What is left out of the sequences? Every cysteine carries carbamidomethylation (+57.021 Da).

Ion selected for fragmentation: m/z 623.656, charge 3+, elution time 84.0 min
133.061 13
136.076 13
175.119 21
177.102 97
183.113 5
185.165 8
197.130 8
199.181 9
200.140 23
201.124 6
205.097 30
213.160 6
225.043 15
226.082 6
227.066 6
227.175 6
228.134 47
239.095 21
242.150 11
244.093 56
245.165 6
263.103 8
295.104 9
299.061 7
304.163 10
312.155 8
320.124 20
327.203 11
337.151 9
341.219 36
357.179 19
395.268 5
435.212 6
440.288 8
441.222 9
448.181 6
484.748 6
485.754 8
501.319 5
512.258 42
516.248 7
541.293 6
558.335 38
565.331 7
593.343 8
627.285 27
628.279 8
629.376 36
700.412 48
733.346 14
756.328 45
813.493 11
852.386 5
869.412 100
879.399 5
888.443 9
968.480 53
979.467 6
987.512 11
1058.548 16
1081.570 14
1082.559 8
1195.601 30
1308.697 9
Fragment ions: {"175.119": "y1", "177.102": "a2", "185.165": "internal LV-CO", "199.181": "internal LI-CO", "200.140": "internal IN-CO", "205.097": "b2", "213.160": "internal LV", "227.175": "internal LI", "228.134": "internal IN", "242.150": "internal QL", "244.093": "internal DQ", "263.103": "internal FD", "304.163": "y2", "320.124": "b3", "327.203": "internal NLV", "341.219": "internal LIN", "357.179": "internal DQL", "435.212": "y7^2", "440.288": "internal INLV", "441.222": "y3", "448.181": "b4", "484.748": "y8^2", "512.258": "y4", "627.285": "y5", "756.328": "y6", "852.386": "y7-NH3", "869.412": "y7", "968.480": "y8", "1081.570": "y9", "1195.601": "y10", "1308.697": "y11"}
First choice: GFDQLINLVIEDAHER - 0.99
Mods: none; Monoisotopic mass: 1867.9428 Da; Bonds covered: 14 of 15; Neutral mass: 1867.946 Da; Residues whose order the peaks leave open: G1-F2
Likely co-fragmented peptide: IPSFGIDGTVALAAGLNVR, 3+, precursor 624.35. Ions: y4 501.319, y5 558.335, y6 629.376, y7 700.412, y8 813.493, b9 888.443, b10 987.512, b11 1058.548

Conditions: Apparently 1 µg total protein injected on a Q Exactive with a 12 cm column at room temperature; acetic acid may have been used in extraction. Peptides were produced with trypsin as the protease. The data were collected using HCD fragmentation.